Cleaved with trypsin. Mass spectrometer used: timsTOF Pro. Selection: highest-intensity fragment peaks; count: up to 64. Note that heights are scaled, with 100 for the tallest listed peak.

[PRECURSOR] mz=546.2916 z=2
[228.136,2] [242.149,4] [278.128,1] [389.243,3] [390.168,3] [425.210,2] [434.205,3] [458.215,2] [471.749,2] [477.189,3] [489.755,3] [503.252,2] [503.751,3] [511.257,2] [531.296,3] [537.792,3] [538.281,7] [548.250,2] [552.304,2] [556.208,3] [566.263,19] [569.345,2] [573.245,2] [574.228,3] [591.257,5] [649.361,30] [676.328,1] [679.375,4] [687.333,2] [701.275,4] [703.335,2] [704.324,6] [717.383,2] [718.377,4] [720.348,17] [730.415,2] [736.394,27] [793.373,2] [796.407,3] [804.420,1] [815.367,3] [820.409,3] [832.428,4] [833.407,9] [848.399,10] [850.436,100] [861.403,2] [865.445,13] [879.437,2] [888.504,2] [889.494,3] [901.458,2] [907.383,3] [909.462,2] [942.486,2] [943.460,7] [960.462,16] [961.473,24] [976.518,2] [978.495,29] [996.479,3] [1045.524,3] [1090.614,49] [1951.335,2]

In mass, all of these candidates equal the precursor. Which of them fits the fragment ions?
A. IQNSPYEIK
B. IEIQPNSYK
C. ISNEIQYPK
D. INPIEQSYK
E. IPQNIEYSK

IQNSPYEIK, labeled A.

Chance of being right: 0.99
Peak identities: y_7 (850.436), y_5 (649.361), y_8 (978.495), y_6 (736.394), y_8-NH3 (961.473), y_7-NH3 (833.407), y_6-H2O (718.377), y_7-H2O (832.428), b_2 (242.149), internal PYE (390.168), y_8²⁺ (489.755), b_7-NH3 (815.367), y_3 (389.243), y_4 (552.304), internal PYEI (503.252), b_6 (703.335), b_4-H2O (425.210)